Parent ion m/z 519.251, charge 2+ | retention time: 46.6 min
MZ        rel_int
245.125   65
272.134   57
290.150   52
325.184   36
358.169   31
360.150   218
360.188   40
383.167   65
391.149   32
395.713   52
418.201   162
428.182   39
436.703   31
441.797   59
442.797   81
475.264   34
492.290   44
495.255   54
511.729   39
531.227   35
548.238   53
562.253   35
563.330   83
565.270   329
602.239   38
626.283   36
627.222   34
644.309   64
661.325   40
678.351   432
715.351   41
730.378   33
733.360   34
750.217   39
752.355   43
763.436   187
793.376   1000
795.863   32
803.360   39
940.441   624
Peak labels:
418.201: y(3)
565.270: y(4)
678.351: y(5)
793.376: y(6)
940.441: y(7)
245.125: b(2)
360.150: b(3)
272.134: y(2)-NH3
548.238: y(4)-NH3
661.325: y(5)-NH3
Candidate sequences: {"PFDLFENR": "almost certain"}
Chemical formula: C48H68N12O14 | Theoretical neutral mass: 1036.4978 Da | Intensity explained: 67% | Bond coverage: 5 of 7 | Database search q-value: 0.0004 | Precursor neutral mass: 1036.487 Da | Residues whose order the peaks leave open: E6-R8

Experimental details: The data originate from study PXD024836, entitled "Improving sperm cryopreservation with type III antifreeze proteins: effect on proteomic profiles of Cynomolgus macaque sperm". Experimental condition: organism: Macaca fascicularis; material: sperm. Proteolysis was carried out with trypsin. What were the spectra measured on? timsTOF Pro.